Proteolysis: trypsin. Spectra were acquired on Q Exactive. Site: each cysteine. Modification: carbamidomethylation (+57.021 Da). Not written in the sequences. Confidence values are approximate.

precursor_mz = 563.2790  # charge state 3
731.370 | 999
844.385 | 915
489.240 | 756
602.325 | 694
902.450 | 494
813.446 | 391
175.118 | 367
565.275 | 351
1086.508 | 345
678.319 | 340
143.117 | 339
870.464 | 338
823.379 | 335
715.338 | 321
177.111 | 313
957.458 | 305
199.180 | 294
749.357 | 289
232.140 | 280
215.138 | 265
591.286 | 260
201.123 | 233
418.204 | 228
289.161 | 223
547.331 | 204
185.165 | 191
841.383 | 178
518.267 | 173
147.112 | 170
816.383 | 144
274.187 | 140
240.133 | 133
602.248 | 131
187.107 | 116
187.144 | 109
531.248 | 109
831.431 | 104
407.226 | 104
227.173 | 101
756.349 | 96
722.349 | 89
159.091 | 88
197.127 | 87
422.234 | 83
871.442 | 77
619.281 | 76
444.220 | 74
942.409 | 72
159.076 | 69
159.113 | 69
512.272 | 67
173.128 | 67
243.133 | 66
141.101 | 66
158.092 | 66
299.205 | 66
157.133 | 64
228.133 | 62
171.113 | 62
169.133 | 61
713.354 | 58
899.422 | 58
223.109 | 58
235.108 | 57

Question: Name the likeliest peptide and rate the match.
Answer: SNRDELELELAENR
Confidence in the match: 99%

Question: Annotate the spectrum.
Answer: 731.37 [y6+]; 844.39 [b7+]; 489.24 [y4+]; 602.33 [y5+]; 175.12 [y1+]; 1086.51 [b9+]; 715.34 [b6+]; 957.46 [b8+]; 215.14 [int(EL-CO)]; 591.29 [b10-H2O++]; 418.20 [y3+]; 289.16 [y2+]; 816.38 [a7+]; 602.25 [b5+]; 444.22 [y11+++]; 243.13 [int(EL)]; 158.09 [y1-NH3+]; 713.35 [y6-H2O+]